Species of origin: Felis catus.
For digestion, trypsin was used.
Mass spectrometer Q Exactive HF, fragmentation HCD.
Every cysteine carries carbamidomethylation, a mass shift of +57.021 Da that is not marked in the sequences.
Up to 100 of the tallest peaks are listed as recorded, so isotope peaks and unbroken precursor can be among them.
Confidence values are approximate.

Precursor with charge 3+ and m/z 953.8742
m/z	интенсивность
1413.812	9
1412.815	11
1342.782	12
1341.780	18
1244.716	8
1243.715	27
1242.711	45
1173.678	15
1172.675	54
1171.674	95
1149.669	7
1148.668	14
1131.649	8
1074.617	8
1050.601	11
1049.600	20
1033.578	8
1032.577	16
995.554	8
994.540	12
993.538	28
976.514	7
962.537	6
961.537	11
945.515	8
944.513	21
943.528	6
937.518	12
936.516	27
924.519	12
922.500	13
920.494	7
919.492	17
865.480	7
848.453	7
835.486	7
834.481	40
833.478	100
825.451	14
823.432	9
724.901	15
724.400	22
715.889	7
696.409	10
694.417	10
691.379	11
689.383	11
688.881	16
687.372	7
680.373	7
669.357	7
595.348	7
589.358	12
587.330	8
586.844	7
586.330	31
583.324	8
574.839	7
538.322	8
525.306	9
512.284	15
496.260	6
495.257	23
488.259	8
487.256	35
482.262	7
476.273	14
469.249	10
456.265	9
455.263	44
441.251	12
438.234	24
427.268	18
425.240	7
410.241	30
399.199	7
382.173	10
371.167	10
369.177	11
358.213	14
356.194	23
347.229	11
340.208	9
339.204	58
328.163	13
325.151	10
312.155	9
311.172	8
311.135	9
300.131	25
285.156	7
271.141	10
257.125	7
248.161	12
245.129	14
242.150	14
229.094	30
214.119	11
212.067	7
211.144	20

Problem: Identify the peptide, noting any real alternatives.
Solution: ALGNVGPVDLLVNNAAVAPLQPFLEVTK
ID confidence: firm
Close rivals: nothing close

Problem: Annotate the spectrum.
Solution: 248.161 is y2 | 347.229 is y3 | 476.273 is y4 | 589.358 is y5 | 833.478 is y7 | 961.537 is y8 | 1074.617 is y9 | 1171.674 is y10 | 1242.711 is y11 | 1341.780 is y12 | 1412.815 is y13 | 242.150 is b3 | 356.194 is b4 | 455.263 is b5 | 512.284 is b6 | 823.432 is b9 | 936.516 is b10 | 1049.600 is b11 | 1148.668 is b12 | 943.528 is y8-18 | 944.513 is y8-17 | 438.234 is b5-17 | 495.257 is b6-17 | 691.379 is b8-17 | 919.492 is b10-17 | 1032.577 is b11-17 | 1131.649 is b12-17 | 427.268 is a5 | 211.144 is PL internal | 214.119 is NV internal | 229.094 is NN internal | 245.129 is PF internal | 257.125 is NAA internal | 271.141 is GNV internal | 285.156 is LGN internal | 300.131 is NNA internal | 312.155 is PVD internal | 328.163 is VNN internal | 339.204 is PLQ internal | 358.213 is PFL internal | 369.177 is GPVD internal | 371.167 is NNAA internal | 399.199 is VNNA internal | 410.241 is APLQ internal | 425.240 is PVDL internal | 487.256 is PFLE internal | 538.322 is PVDLL internal | 583.324 is PLQPF internal | 687.372 is PFLEVT internal | 696.409 is PLQPFL internal | 340.208 is PLQ internal+i | 456.265 is b5+i | 488.259 is PFLE internal+i | 496.260 is b6-17+i | 834.481 is y7+i | 835.486 is y7+2i | 920.494 is b10-17+i | 937.518 is b10+i | 945.515 is y8-17+i | 962.537 is y8+i | 1033.578 is b11-17+i | 1050.601 is b11+i | 1149.669 is b12+i | 1172.675 is y10+i | 1173.678 is y10+2i | 1243.715 is y11+i | 1244.716 is y11+2i | 1342.782 is y12+i | 1413.812 is y13+i

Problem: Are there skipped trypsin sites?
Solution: The peptide contains none.

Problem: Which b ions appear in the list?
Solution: b3, b4, b5, b6, b9, b10, b11 and b12.